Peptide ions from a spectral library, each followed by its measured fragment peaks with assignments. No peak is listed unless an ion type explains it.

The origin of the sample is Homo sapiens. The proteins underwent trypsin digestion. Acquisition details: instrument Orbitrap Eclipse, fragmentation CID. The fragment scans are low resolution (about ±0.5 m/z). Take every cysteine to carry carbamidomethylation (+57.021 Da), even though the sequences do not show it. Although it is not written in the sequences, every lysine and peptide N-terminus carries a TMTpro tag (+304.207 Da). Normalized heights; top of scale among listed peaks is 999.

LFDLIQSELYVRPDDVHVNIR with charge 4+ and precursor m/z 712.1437
369.3 = 112 [y6++]
501.3 = 65 [y4]
660.5 = 101 [y11++]
680.4 = 223 [b3]
681.4 = 91 [b3 isotope]
741.8 = 184 [y12++]
793.4 = 557 [b4]
794.4 = 197 [b4 isotope]
798.6 = 356 [y13++]
863.1 = 238 [y14++]
906.7 = 999 [y15++ or b5]
970.7 = 643 [y16++]
1027.3 = 75 [y17++]
1055.2 = 299 [b15++]
Confidence: 99%

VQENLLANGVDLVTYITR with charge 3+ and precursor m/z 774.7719
276.1 = 132 [y2]
388.3 = 78 [b4++]
389.3 = 265 [y3]
444.9 = 480 [b5++]
501.4 = 514 [b6++]
536.9 = 478 [b7++]
552.3 = 488 [y4]
553.3 = 150 [y4 isotope]
622.5 = 861 [b9++]
625.9 = 89 [y11++]
653.4 = 667 [y5]
654.4 = 250 [y5 isotope]
661.5 = 115 [y12++ or b3]
663.0 = 173 [b10-H2O++]
672.0 = 737 [b10++]
718.0 = 122 [y13++]
729.6 = 282 [b11++]
752.4 = 380 [y6]
753.5 = 175 [y6 isotope]
757.3 = 81 [b4-H2O]
786.1 = 436 [b12++]
831.9 = 97 [y15++]
835.7 = 994 [b13++]
865.5 = 183 [y7]
877.2 = 311 [b14-H2O++]
886.2 = 638 [b14++]
888.5 = 307 [b5]
889.5 = 102 [b5 isotope]
958.7 = 999 [b15-H2O++]
980.5 = 646 [y8]
981.5 = 306 [y8 isotope]
1001.6 = 281 [b6]
1002.6 = 109 [b6 isotope]
1024.3 = 698 [b16++]
1072.6 = 219 [b7]
1073.6 = 98 [b7 isotope]
1074.8 = 269 [b17++]
1079.6 = 104 [y9]
1136.6 = 187 [y10]
1137.6 = 87 [y10 isotope]
1250.6 = 145 [y11]
1251.6 = 86 [y11 isotope]
1321.7 = 76 [y12]
Confidence: 99%

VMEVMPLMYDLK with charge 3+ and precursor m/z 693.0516
451.3 = 999 [y1]
452.4 = 136 [y1 isotope]
496.4 = 117 [b6++]
552.8 = 494 [b7++]
564.4 = 225 [y2]
565.4 = 56 [y2 isotope]
592.5 = 315 [y7++]
618.3 = 441 [b8++]
661.4 = 87 [y3-H2O]
679.5 = 288 [y3]
680.6 = 111 [y3 isotope]
757.5 = 420 [b10++]
763.4 = 109 [b4]
813.8 = 584 [b11++]
824.5 = 68 [y4-H2O]
842.5 = 226 [y4]
843.5 = 76 [y4 isotope]
894.5 = 577 [b5]
895.5 = 142 [b5 isotope]
1104.6 = 124 [b7]
Confidence: 99%

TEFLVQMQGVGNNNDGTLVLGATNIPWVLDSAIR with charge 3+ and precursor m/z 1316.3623
674.4 = 62 [y6]
773.5 = 32 [y7]
795.4 = 42 [b4]
894.5 = 138 [b5]
895.6 = 66 [b5 isotope]
998.7 = 26 [y19++]
1022.6 = 63 [b6]
1023.6 = 37 [b6 isotope]
1055.7 = 26 [b17++]
1056.6 = 756 [y9]
1057.6 = 451 [y9 isotope]
1103.3 = 86 [b18-H2O++]
1153.6 = 92 [b7]
1154.6 = 53 [b7 isotope]
1161.9 = 133 [b19++ or y22-NH3++]
1169.7 = 112 [y10]
1256.0 = 112 [y24++]
1281.7 = 119 [b8]
1282.6 = 96 [b8 isotope]
1283.7 = 120 [y11]
1284.7 = 70 [y11 isotope]
1384.7 = 84 [y12]
1385.8 = 79 [y12 isotope]
1446.6 = 999 [b25++]
1455.7 = 29 [y13]
1456.8 = 26 [y13 isotope]
1495.9 = 41 [y14-NH3]
1512.9 = 155 [y14]
1513.9 = 141 [y14 isotope]
1626.0 = 110 [y15]
1626.9 = 135 [y15 isotope]
1637.6 = 28 [b28++]
1725.0 = 35 [y16]
1726.0 = 40 [y16 isotope]
Confidence: 99%